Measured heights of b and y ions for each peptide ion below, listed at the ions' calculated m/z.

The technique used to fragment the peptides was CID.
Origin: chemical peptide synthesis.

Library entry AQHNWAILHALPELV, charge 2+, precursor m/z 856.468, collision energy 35
360.213 (1) [y3]
411.206 (1) [b7^2]
446.269 (1) [y8^2]
451.205 (1) [b4]
457.266 (40) [y4]
467.748 (1) [b8^2]
536.278 (2) [b9^2]
538.329 (1) [y10^2]
570.350 (7) [y5]
571.796 (2) [b10^2]
628.338 (9) [b11^2]
631.369 (2) [y11^2]
637.284 (6) [b5]
641.387 (6) [y6]
676.865 (2) [b12^2]
688.390 (1) [y12^2]
708.321 (6) [b6]
741.386 (29) [b13^2]
756.920 (9) [y13^2]
778.446 (11) [y7]
797.928 (60) [b14^2]
821.405 (12) [b7]
891.530 (5) [y8]
934.489 (8) [b8]
1004.614 (7) [y9]
1071.548 (7) [b9]
1075.651 (6) [y10]
1142.585 (12) [b10]
1255.669 (100) [b11]
1261.730 (3) [y11]
1375.773 (3) [y12]
1481.765 (1) [b13]
1512.832 (1) [y13]

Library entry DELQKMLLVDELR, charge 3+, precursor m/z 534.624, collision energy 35
175.119 (7) [y1]
209.126 (1) [y3^2]
245.077 (16) [b2]
266.640 (1) [y4^2]
288.203 (52) [y2]
307.661 (2) [b5^2]
316.174 (30) [y5^2]
358.161 (10) [b3]
372.716 (26) [y6^2]
373.181 (26) [b6^2]
417.246 (37) [y3]
429.723 (25) [b7^2]
486.219 (55) [b4]
486.265 (55) [b8^2]
494.778 (2) [y8^2]
558.826 (12) [y9^2]
593.313 (12) [b10^2]
614.314 (13) [b5]
622.855 (13) [y10^2]
631.341 (100) [y5]
657.834 (10) [b11^2]
679.397 (67) [y11^2]
714.376 (6) [b12^2]
743.919 (1) [y12^2]
744.425 (32) [y6]
745.355 (26) [b6]
857.509 (3) [y7]
858.439 (25) [b7]
971.523 (25) [b8]
988.550 (1) [y8]
1070.591 (1) [b9]
1185.618 (1) [b10]
1314.661 (1) [b11]

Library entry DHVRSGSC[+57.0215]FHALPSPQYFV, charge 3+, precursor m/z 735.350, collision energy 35
253.093 (1) [b2]
265.155 (4) [y2]
298.151 (1) [b5^2]
352.162 (1) [b3]
370.178 (1) [b7^2]
428.218 (2) [y3]
450.193 (1) [b8^2]
508.263 (1) [b4]
523.727 (1) [b9^2]
556.277 (2) [y4]
579.801 (1) [y10^2]
592.257 (1) [b10^2]
652.316 (1) [b6]
653.329 (7) [y5]
653.335 (7) [y11^2]
684.317 (16) [b12^2]
739.348 (1) [b7]
740.361 (1) [y6]
776.360 (11) [b14^2]
776.866 (11) [y13^2]
805.377 (1) [y14^2]
824.886 (1) [b15^2]
837.414 (5) [y7]
848.893 (1) [y15^2]
888.915 (61) [b16^2]
899.379 (1) [b8]
950.498 (2) [y8]
970.447 (100) [b17^2]
976.478 (1) [y17^2]
1021.535 (1) [y9]
1043.981 (6) [b18^2]
1158.594 (1) [y10]
1183.506 (1) [b10]
1254.543 (1) [b11]
1305.663 (1) [y11]
1367.627 (1) [b12]
1551.712 (1) [b14]
1552.725 (1) [y13]
1696.779 (1) [y15]

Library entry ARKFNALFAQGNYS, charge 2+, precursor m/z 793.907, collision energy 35
228.146 (1) [b2]
269.113 (6) [y2]
356.240 (4) [b3]
383.156 (2) [y3]
401.240 (3) [b7^2]
440.178 (4) [y4]
474.774 (3) [b8^2]
503.309 (8) [b4]
510.293 (4) [b9^2]
568.236 (18) [y5]
574.322 (18) [b10^2]
602.833 (9) [b11^2]
617.352 (17) [b5]
639.273 (21) [y6]
659.854 (80) [b12^2]
680.338 (3) [y12^2]
688.389 (47) [b6]
741.386 (83) [b13^2]
758.389 (6) [y13^2]
786.342 (4) [y7]
801.473 (52) [b7]
899.426 (7) [y8]
948.541 (100) [b8]
970.463 (3) [y9]
1019.578 (72) [b9]
1084.506 (3) [y10]
1147.637 (53) [b10]
1204.659 (13) [b11]
1231.574 (1) [y11]
1318.702 (6) [b12]
1359.669 (5) [y12]
1481.765 (1) [b13]

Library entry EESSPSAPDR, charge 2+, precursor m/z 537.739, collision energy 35
175.119 (1) [y1]
259.092 (6) [b2]
273.138 (1) [y5^2]
290.146 (1) [y2]
321.664 (27) [y6^2]
346.124 (1) [b3]
365.180 (5) [y7^2]
387.199 (100) [y3]
408.696 (4) [y8^2]
433.157 (6) [b4]
458.236 (15) [y4]
473.217 (1) [y9^2]
530.209 (1) [b5]
545.268 (5) [y5]
617.241 (1) [b6]
642.321 (98) [y6]
688.278 (4) [b7]
729.353 (6) [y7]
785.331 (1) [b8]
816.385 (16) [y8]
900.358 (1) [b9]

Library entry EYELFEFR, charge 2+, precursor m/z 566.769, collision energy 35
175.119 (3) [y1]
293.113 (3) [b2]
299.653 (1) [y4^2]
322.187 (39) [y2]
356.195 (1) [y5^2]
420.716 (3) [y6^2]
422.156 (5) [b3]
451.230 (78) [y3]
502.248 (1) [y7^2]
535.240 (5) [b4]
598.298 (100) [y4]
682.308 (3) [b5]
711.382 (25) [y5]
811.351 (2) [b6]
840.425 (13) [y6]
958.419 (1) [b7]
1003.488 (1) [y7]

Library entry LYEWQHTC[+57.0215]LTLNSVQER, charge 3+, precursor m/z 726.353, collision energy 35
266.148 (2) [y4^2]
277.155 (9) [b2]
304.162 (4) [y2]
406.197 (3) [b3]
423.227 (3) [y7^2]
429.201 (2) [b6^2]
432.220 (13) [y3]
530.293 (5) [y9^2]
531.289 (14) [y4]
592.277 (4) [b4]
610.309 (4) [y10^2]
618.321 (20) [y5]
666.806 (14) [b10^2]
720.335 (4) [b5]
732.363 (23) [y6]
780.369 (18) [b12^2]
793.391 (3) [y13^2]
823.885 (14) [b13^2]
845.448 (12) [y7]
857.394 (17) [b6]
873.419 (6) [b14^2]
886.431 (14) [y14^2]
937.449 (5) [b15^2]
946.495 (14) [y8]
950.952 (100) [y15^2]
958.442 (4) [b7]
1001.970 (4) [b16^2]
1032.484 (7) [y16^2]
1059.579 (7) [y9]
1118.472 (2) [b8]
1219.610 (2) [y10]
1231.556 (4) [b9]
1332.604 (1) [b10]
1445.688 (2) [b11]

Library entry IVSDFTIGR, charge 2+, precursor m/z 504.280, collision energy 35
175.119 (1) [y1]
213.160 (27) [b2]
232.140 (4) [y2]
297.174 (1) [y5^2]
300.192 (3) [b3]
345.224 (4) [y3]
398.203 (2) [y7^2]
415.219 (3) [b4]
446.272 (10) [y4]
447.738 (1) [y8^2]
562.287 (4) [b5]
593.341 (7) [y5]
663.335 (2) [b6]
708.367 (5) [y6]
776.419 (2) [b7]
795.400 (100) [y7]
833.440 (1) [b8]
894.468 (3) [y8]

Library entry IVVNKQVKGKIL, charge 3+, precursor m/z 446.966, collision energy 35
132.102 (1) [y1]
187.144 (1) [y3^2]
213.160 (8) [b2]
245.186 (2) [y2]
279.702 (1) [y5^2]
312.228 (1) [b3]
329.237 (1) [y6^2]
373.281 (1) [y3]
391.250 (1) [b7^2]
393.266 (1) [y7^2]
426.271 (11) [b4]
430.302 (4) [y4]
455.298 (1) [b8^2]
457.313 (3) [y8^2]
514.335 (7) [y9^2]
547.856 (7) [b10^2]
554.366 (1) [b5]
558.397 (2) [y5]
563.869 (100) [y10^2]
604.398 (7) [b11^2]
613.403 (32) [y11^2]
657.466 (1) [y6]
682.425 (1) [b6]
781.493 (1) [b7]
785.524 (1) [y7]
909.588 (1) [b8]
913.619 (1) [y8]
966.609 (1) [b9]
1027.662 (1) [y9]
1094.704 (1) [b10]

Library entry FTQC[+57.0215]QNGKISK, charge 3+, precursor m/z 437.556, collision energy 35
147.113 (2) [y1]
174.118 (1) [y3^2]
234.145 (2) [y2]
238.166 (1) [y4^2]
249.123 (23) [b2]
266.676 (1) [y5^2]
323.698 (2) [y6^2]
347.229 (4) [y3]
377.182 (3) [b3]
387.727 (6) [y7^2]
467.742 (41) [y8^2]
475.324 (1) [y4]
482.719 (1) [b8^2]
531.772 (100) [y9^2]
532.345 (49) [y5]
537.213 (2) [b4]
539.261 (1) [b9^2]
582.296 (80) [y10^2]
582.777 (80) [b10^2]
646.388 (2) [y6]
665.271 (1) [b5]
774.447 (1) [y7]
836.336 (1) [b7]
934.477 (1) [y8]
964.431 (1) [b8]

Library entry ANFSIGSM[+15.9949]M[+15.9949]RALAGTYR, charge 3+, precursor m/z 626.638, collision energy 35
186.087 (2) [b2]
220.119 (1) [y3^2]
248.629 (1) [y4^2]
284.148 (1) [y5^2]
333.156 (4) [b3]
338.182 (1) [y2]
376.208 (1) [y7^2]
420.188 (3) [b4]
439.230 (1) [y3]
454.259 (3) [y8^2]
496.251 (8) [y4]
527.777 (5) [y9^2]
533.272 (7) [b5]
564.252 (4) [b10^2]
567.289 (11) [y5]
590.293 (8) [b6]
599.771 (13) [b11^2]
601.294 (6) [y10^2]
644.810 (20) [y11^2]
656.313 (11) [b12^2]
673.321 (100) [y12^2]
677.325 (2) [b7]
680.373 (5) [y6]
691.831 (8) [b13^2]
729.863 (23) [y13^2]
751.410 (3) [y7]
770.866 (1) [b15^2]
773.379 (35) [y14^2]
824.361 (4) [b8]
846.913 (47) [y15^2]
852.398 (2) [b16^2]
903.935 (1) [y16^2]
907.511 (1) [y8]
971.396 (1) [b9]
1054.546 (1) [y9]
1127.497 (1) [b10]
1198.534 (1) [b11]
1201.582 (1) [y10]
1288.614 (1) [y11]

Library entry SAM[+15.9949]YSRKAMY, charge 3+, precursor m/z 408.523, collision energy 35
159.076 (8) [b2]
182.081 (5) [y1]
306.112 (2) [b3]
313.122 (1) [y2]
334.681 (1) [y5^2]
356.658 (1) [b6^2]
378.197 (3) [y6^2]
384.159 (1) [y3]
420.705 (1) [b7^2]
456.224 (1) [b8^2]
459.729 (16) [y7^2]
469.175 (1) [b4]
512.254 (1) [y4]
521.744 (17) [b9^2]
533.246 (100) [y8^2]
556.207 (2) [b5]
568.765 (15) [y9^2]
668.355 (1) [y5]
712.308 (1) [b6]
755.387 (1) [y6]
840.403 (1) [b7]
911.440 (1) [b8]
918.450 (1) [y7]